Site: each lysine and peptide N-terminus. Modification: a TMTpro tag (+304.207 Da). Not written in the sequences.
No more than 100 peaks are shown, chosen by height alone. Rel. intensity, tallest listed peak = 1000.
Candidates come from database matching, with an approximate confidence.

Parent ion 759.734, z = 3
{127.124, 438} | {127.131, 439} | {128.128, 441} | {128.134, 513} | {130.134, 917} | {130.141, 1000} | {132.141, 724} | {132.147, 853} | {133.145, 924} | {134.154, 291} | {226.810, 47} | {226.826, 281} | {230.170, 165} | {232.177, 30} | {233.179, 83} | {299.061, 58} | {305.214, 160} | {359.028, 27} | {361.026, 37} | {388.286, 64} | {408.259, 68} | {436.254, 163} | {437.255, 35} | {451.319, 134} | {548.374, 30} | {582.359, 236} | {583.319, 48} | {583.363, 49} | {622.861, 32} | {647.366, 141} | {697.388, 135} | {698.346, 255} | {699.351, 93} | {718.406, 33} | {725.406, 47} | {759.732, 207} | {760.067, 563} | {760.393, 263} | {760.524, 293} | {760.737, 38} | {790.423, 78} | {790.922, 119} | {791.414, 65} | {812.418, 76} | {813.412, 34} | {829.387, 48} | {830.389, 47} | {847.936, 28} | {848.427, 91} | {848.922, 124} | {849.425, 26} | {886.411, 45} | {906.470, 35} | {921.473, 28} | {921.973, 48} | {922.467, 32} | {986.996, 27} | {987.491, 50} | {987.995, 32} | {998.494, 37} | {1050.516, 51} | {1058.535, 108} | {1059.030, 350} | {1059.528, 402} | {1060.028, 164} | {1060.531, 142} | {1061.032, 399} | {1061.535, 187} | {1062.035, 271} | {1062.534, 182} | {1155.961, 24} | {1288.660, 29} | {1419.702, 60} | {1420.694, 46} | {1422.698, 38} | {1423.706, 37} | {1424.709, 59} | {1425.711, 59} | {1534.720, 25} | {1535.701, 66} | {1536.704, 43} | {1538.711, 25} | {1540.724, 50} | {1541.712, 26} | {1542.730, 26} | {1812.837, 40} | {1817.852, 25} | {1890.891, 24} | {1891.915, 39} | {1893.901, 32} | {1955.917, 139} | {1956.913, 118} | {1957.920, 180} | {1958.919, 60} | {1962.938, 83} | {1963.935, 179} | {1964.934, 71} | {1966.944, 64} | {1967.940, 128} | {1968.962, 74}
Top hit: MFDMGFKDDMK
Estimated confidence: confident, 99%
Modified residues: only the fixed ones | Chemical formula: C83[13C]21H164N16[15N]6O27S3 | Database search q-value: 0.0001 | Organism: Bdellovibrio bacteriovorus | Order not fixed by the main ion series: none
Peak identities: 127.124: tag reporter; 127.131: tag reporter; 128.128: tag reporter; 128.134: tag reporter; 130.134: tag reporter; 130.141: tag reporter; 132.141: tag reporter; 132.147: tag reporter; 133.145: tag reporter; 134.154: tag reporter; 305.214: whole tag; 408.259: a1; 436.254: b1; 437.255: b1 isotope; 451.319: y1; 582.359: y2; 583.319: b2; 583.363: y2 isotope; 622.861: y5++; 697.388: y3; 698.346: b3; 699.351: b3 isotope; 759.732: parent+++; 790.423: y8++; 790.922: b8++; 812.418: y4; 829.387: b4; 830.389: b4 isotope; 847.936: y9++; 848.427: b9++; 848.922: b9++ isotope; 849.425: b9++ 2nd isotope; 886.411: b5; 921.473: y10++; 921.973: y10++ isotope; 922.467: y10++ 2nd isotope

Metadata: The sample originates from Bdellovibrio bacteriovorus HD100. Peptides were produced with trypsin as the protease. For these measurements the instrument was Orbitrap Fusion Lumos.